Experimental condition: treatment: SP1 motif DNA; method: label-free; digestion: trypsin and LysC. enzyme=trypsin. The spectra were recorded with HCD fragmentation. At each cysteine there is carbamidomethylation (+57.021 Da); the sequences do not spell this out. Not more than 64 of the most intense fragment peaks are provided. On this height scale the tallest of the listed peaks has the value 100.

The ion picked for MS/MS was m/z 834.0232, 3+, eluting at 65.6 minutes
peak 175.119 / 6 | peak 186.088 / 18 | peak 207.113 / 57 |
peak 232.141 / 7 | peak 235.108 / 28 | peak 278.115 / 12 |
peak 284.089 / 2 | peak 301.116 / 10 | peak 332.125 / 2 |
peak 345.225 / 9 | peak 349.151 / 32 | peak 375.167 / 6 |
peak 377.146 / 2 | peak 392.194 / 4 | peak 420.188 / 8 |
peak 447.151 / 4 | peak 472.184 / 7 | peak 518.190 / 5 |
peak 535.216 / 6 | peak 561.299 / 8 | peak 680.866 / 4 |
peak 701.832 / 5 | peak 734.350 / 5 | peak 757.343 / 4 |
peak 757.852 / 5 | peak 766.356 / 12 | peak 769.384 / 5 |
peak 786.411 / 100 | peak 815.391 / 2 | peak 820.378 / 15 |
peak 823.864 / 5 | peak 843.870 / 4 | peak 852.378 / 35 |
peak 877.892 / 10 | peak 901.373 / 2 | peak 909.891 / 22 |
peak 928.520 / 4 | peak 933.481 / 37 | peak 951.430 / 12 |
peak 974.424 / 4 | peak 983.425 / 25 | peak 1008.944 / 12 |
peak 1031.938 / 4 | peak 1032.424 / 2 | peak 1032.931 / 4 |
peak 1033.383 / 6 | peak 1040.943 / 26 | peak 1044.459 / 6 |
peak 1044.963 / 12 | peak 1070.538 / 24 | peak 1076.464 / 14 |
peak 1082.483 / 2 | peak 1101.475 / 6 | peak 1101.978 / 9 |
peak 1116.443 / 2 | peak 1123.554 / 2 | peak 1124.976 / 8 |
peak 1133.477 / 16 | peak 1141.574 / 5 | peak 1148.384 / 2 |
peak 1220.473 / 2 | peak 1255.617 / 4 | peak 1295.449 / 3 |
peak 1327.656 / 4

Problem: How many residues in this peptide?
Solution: Residues: 22.

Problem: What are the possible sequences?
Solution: {"AYNADFDGDEM[Oxidation]NAHFPQSELGR": "99%"}

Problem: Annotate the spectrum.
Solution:
- 175.119: y1
- 186.088: int NA
- 207.113: a2
- 232.141: y2
- 235.108: b2
- 278.115: int YN
- 301.116: int NAD
- 332.125: b3-NH3
- 345.225: y3
- 349.151: b3
- 392.194: a4
- 420.188: b4
- 518.190: b5-NH3
- 535.216: b5
- 561.299: y5
- 701.832: y12(2+)
- 734.350: y13-CH4SO(2+)
- 757.343: y13-H2O(2+)
- 757.852: y13-H2O(2+) M+1
- 766.356: y13(2+)
- 769.384: y7-NH3
- 786.411: y7
- 820.378: y15-CH4SO(2+)
- 823.864: y14(2+)
- 843.870: y15-NH3(2+)
- 852.378: y15(2+)
- 877.892: y16-CH4SO(2+)
- 901.373: y16-NH3(2+)
- 909.891: y16(2+)
- 933.481: y8
- 951.430: y17-CH4SO(2+)
- 974.424: y17-H2O(2+)
- 983.425: y17(2+)
- 1008.944: y18-CH4SO(2+)
- 1031.938: y18-H2O(2+)
- 1032.424: y18-NH3(2+)
- 1032.931: y18-NH3(2+) M+1
- 1040.943: y18(2+)
- 1044.459: y19-CH4SO(2+)
- 1044.963: y19-CH4SO(2+) M+1
- 1070.538: y9
- 1076.464: y19(2+)
- 1101.475: y20-CH4SO(2+)
- 1101.978: y20-CH4SO(2+) M+1
- 1133.477: y20(2+)
- 1141.574: y10
- 1255.617: y11

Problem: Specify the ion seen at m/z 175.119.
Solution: The peak at m/z 175.119 is the ion y1, which here means the last residue (R), charge 1+.

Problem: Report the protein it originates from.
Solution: DNA-directed RNA polymerase I subunit RPA1 (POLR1A, O95602), residues 584 to 605.

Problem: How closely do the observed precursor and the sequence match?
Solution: Error +3.2 ppm vs. calculated m/z 834.0205.

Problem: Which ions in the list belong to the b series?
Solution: b2, b3, b4 and b5.